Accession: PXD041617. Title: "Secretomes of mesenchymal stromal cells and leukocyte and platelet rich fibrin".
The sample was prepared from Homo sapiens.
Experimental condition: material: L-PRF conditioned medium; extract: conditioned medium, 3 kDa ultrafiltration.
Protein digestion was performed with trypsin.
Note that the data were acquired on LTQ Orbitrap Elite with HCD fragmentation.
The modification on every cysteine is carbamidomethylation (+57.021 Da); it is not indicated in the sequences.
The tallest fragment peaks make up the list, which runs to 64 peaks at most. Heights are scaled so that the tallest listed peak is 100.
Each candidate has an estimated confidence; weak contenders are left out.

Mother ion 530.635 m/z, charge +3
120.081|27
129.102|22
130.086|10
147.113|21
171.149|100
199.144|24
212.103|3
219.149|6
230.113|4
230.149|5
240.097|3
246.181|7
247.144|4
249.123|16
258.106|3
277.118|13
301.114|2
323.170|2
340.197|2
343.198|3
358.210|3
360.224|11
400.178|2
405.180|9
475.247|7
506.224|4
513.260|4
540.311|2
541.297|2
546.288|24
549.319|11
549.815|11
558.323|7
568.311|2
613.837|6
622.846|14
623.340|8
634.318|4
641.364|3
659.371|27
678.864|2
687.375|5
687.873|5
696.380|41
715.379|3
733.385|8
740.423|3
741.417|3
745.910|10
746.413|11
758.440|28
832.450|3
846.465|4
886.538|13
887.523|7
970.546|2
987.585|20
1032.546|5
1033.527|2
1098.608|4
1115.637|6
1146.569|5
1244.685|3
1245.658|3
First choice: VVFEQTKVIADNVK
Confidence in the match: 99%
Could also be: n/a
Mods: none | Monoisotopic mass: 1588.8825 Da | Matched intensity: 87% | Bonds covered: 12 of 13 | Source protein: Triosephosphate isomerase (TPI1, P60174) | Residues: 143-156 | Organism: Homo sapiens | Residues whose order the peaks leave open: E4-Q5
Peak assignments:
120.081|27 (immonium F)
129.102|22 (y1-18)
130.086|10 (y1-17)
147.113|21 (y1)
171.149|100 (a2)
199.144|24 (b2)
212.103|3 (QT-18 internal)
219.149|6 (VF-28 internal)
230.113|4 (QT internal)
230.149|5 (TK internal)
240.097|3 (EQ-18 internal)
246.181|7 (y2)
247.144|4 (VF internal)
249.123|16 (FE-28 internal)
258.106|3 (EQ internal)
277.118|13 (FE internal)
301.114|2 (ADN internal)
323.170|2 (?)
340.197|2 (QTK-18 internal)
343.198|3 (y3-17)
358.210|3 (QTK internal)
360.224|11 (y3)
400.178|2 (?)
405.180|9 (?)
475.247|7 (?)
506.224|4 (FEQT internal)
513.260|4 (?)
540.311|2 (?)
541.297|2 (?)
546.288|24 (y5)
549.319|11 (b10-18(2+))
549.815|11 (b10-17(2+))
558.323|7 (b10(2+))
568.311|2 (?)
613.837|6 (y11-18(2+))
622.846|14 (y11(2+))
623.340|8 (?)
634.318|4 (?)
641.364|3 (y6-18)
659.371|27 (y6)
678.864|2 (?)
687.375|5 (y12-18(2+))
687.873|5 (y12-17(2+))
696.380|41 (y12(2+))
715.379|3 (?)
733.385|8 (?)
740.423|3 (y7-18)
741.417|3 (y7-17)
745.910|10 (y13(2+))
746.413|11 (y13(2+) iso1)
758.440|28 (y7)
832.450|3 (b7)
846.465|4 (?)
886.538|13 (y8)
887.523|7 (?)
970.546|2 (y9-17)
987.585|20 (y9)
1032.546|5 (?)
1033.527|2 (?)
1098.608|4 (b10-17)
1115.637|6 (b10)
1146.569|5 (?)
1244.685|3 (y11)
1245.658|3 (?)